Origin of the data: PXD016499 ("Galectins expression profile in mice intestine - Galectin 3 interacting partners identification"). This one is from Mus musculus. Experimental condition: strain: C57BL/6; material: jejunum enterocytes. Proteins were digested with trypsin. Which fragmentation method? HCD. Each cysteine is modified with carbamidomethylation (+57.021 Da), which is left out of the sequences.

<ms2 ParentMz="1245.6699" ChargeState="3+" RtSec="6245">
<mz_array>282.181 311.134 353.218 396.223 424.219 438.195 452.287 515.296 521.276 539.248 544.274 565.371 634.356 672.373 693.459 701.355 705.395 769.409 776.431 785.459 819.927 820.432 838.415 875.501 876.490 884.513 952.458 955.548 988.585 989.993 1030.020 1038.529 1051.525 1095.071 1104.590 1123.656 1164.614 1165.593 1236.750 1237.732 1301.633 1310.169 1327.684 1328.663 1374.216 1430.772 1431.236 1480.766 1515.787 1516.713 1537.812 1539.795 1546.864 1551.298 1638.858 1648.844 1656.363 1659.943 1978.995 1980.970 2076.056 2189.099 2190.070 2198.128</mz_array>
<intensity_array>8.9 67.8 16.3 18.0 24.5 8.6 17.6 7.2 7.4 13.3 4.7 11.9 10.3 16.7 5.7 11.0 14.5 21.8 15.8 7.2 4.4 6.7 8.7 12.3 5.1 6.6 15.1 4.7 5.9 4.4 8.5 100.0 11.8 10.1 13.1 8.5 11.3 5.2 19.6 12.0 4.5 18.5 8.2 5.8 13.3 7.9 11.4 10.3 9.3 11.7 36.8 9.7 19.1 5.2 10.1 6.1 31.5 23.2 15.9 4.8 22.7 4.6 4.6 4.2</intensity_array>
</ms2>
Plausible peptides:
1. (pyro)-QAQIPLAAVIKPFADIPPNETPLYLVNHGESGPVR [confident, 99%]
Modified residues: cyclisation to pyroglutamate on the N-terminus
Theoretical neutral mass: 3733.9832 Da
Error: +1.3 ppm
Backbone bonds with an ion: 21 of 34
Species: Mus musculus
Neutral mass: 3733.988 Da
Order not shown by the fragments: Q1-Q3, P12-D15, P18-E20, P22-L23, G29-E30, S31-R35
Peaks accounted for: 515.296 y5; 701.355 y7; 838.415 y8; 952.458 y9; 1051.525 y10; 1164.614 y11; 1327.684 y12; 1537.812 y14; 769.409 y14^2+; 1638.858 y15; 819.927 y15^2+; 1978.995 y18; 989.993 y18^2+; 2076.056 y19; 1038.529 y19^2+; 1095.071 y20^2+; 1310.169 y24^2+; 1374.216 y25^2+; 1430.772 y26^2+; 1515.787 y28^2+; 311.134 b3; 424.219 b4; 521.276 b5; 634.356 b6; 705.395 b7; 776.431 b8; 875.501 b9; 988.585 b10; 1546.864 b15; 1659.943 b16; 1030.020 y19-NH3^2+; 1301.633 y24-NH3^2+; 396.223 a4; 282.181 PLA internal; 353.218 PLAA internal; 438.195 PPNE internal; 452.287 QIPL internal; 539.248 PPNET internal; 544.274 PFADI internal; 565.371 PLAAVI internal; 820.432 y15^2+ isotope